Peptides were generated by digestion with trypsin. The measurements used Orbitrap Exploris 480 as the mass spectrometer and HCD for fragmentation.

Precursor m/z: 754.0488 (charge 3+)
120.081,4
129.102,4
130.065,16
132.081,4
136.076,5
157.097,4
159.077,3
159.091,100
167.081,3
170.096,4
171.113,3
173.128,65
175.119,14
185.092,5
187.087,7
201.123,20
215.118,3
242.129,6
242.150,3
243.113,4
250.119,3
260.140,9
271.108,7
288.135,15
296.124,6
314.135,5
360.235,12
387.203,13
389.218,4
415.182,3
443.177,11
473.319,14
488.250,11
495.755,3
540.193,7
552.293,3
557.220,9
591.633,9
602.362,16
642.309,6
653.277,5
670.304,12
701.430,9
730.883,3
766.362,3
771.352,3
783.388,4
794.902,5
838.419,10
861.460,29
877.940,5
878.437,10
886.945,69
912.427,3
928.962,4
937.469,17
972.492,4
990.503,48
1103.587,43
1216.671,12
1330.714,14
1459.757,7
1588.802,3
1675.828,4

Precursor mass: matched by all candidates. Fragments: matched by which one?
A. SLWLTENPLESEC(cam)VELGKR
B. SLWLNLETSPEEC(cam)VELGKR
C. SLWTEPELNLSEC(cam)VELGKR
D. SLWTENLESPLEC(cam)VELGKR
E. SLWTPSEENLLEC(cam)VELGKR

SLWTPSEENLLEC(cam)VELGKR, option E.

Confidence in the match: 0.99
Annotation: 157.10 internal PS-CO, 159.09 imm. W, 167.08 internal PS-H2O, 171.11 internal LG, 173.13 a2, 175.12 y1, 185.09 internal PS, 201.12 b2, 260.14 internal WT-CO, 288.14 internal WT, 296.12 internal PSE-H2O, 314.14 internal PSE, 360.24 y3, 387.20 b3, 415.18 internal TPSE, 443.18 internal PSEE, 473.32 y4, 488.25 b4, 495.76 y8++, 552.29 y9++, 557.22 internal PSEEN, 602.36 y5, 670.30 internal PSEENL, 701.43 y6, 794.90 y13++, 838.42 y14++, 861.46 y7, 877.94 y15-H2O++, 878.44 y15-NH3++, 886.95 y15++, 928.96 y16-NH3++, 937.47 y16++, 972.49 y8-H2O, 990.50 y8, 1103.59 y9, 1216.67 y10, 1330.71 y11, 1459.76 y12, 1588.80 y13, 1675.83 y14